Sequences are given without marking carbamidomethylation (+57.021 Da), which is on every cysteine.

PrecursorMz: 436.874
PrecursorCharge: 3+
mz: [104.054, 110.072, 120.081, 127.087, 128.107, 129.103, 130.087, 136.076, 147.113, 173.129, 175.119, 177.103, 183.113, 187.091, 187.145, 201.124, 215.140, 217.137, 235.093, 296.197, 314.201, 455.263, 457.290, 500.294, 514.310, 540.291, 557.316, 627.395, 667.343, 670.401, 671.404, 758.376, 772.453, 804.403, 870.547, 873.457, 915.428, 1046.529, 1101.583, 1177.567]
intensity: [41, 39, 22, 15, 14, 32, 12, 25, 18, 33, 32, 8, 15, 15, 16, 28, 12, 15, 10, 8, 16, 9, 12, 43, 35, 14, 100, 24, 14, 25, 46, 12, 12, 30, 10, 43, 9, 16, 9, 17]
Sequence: MMLEHYQQTK
Posterior probability: 99%
Chemical formula: C56H89N15O17S2; Theoretical neutral mass: 1307.6002 Da; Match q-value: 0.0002; Measured neutral mass: 1307.600 Da
Annotated peaks: 104.054 -> immonium M | 110.072 -> immonium H | 129.103 -> y1-18 | 130.087 -> y1-17 | 136.076 -> immonium Y | 147.113 -> y1 | 235.093 -> a2 | 667.343 -> y5 | 804.403 -> y6 | 915.428 -> y7-18 | 1046.529 -> y8 | 1177.567 -> y9

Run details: Organism of origin: Enterobacter cloacae. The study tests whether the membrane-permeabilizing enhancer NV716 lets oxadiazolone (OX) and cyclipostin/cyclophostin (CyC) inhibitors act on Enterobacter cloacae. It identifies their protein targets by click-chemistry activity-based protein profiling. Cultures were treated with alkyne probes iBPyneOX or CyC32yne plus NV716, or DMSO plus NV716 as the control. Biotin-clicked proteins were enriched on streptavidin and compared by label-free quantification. The protease here was trypsin. Spectrometer: Q Exactive Plus. Note that fragments of known charge are reported as if singly charged.